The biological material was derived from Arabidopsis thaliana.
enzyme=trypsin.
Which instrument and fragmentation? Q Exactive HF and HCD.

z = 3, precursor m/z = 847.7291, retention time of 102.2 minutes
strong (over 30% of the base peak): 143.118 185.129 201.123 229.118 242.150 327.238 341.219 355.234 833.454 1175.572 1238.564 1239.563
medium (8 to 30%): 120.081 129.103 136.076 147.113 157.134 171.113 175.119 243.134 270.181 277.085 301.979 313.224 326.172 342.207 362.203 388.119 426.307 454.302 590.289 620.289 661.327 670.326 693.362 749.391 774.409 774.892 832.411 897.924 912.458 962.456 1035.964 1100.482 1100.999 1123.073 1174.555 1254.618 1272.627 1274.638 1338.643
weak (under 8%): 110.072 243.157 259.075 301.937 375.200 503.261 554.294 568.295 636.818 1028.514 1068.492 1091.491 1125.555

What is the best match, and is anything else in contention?
DLIEM[Oxidation]EMDYINTSHPNFIGGTK (firm)

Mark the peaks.
* 147.113 = y1
* 362.203 = y4
* 833.454 = y8
* 1272.627 = y12
* 636.818 = y12 2+
* 693.362 = y13 2+
* 774.892 = y14 2+
* 832.411 = y15 2+
* 897.924 = y16 2+
* 962.456 = y17 2+
* 1035.964 = y18 2+
* 1100.482 = y19 2+
* 229.118 = b2
* 342.207 = b3
* 129.103 = y1-H2O
* 1254.618 = y12-H2O
* 1068.492 = y19-CH4SO 2+
* 1091.491 = y19-H2O 2+
* 201.123 = a2
* 110.072 = Imm-H
* 120.081 = Imm-F
* 136.076 = Imm-Y
Likely interfering peptide: LPDLENVYGGFIAER (2+, m/z 846.93): y1 175.119, b3 326.172, y3 375.200, b5 568.295, y7 749.391, y8 912.458